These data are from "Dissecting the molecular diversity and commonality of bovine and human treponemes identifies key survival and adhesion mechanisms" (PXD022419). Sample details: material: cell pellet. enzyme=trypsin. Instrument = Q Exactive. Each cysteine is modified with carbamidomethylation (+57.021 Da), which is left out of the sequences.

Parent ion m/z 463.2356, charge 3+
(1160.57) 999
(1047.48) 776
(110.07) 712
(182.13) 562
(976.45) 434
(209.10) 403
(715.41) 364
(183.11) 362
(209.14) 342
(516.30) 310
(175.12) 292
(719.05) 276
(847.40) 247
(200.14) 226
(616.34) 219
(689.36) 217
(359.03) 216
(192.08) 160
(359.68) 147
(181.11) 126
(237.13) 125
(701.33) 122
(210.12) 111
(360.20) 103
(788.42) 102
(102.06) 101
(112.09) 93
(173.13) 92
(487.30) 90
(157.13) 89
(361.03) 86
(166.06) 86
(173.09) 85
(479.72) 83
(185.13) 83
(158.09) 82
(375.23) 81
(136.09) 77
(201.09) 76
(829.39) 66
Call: QVLAEESDRGQR [very strong, 99%]
Modifications: none
Elemental formula: C55H94N20O22
Calculated monoisotopic mass: 1386.6852 Da
Explained intensity: 49%
Backbone bonds with an ion: 8 of 11
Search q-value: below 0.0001
Observed mass: 1386.685 Da
Assigned peaks:
- 102.06: imm E
- 112.09: imm R-17
- 157.13: LA-28 internal
- 158.09: y1-17
- 173.09: AE-28 internal
- 175.12: y1
- 185.13: LA internal
- 200.14: a2
- 201.09: AE internal
- 210.12: b2-18
- 359.68: y6^2
- 360.20: y3
- 479.72: y8-18^2
- 516.30: y4
- 701.33: y6-17
- 829.39: y7-18
- 847.40: y7
- 976.45: y8
- 1047.48: y9
- 1160.57: y10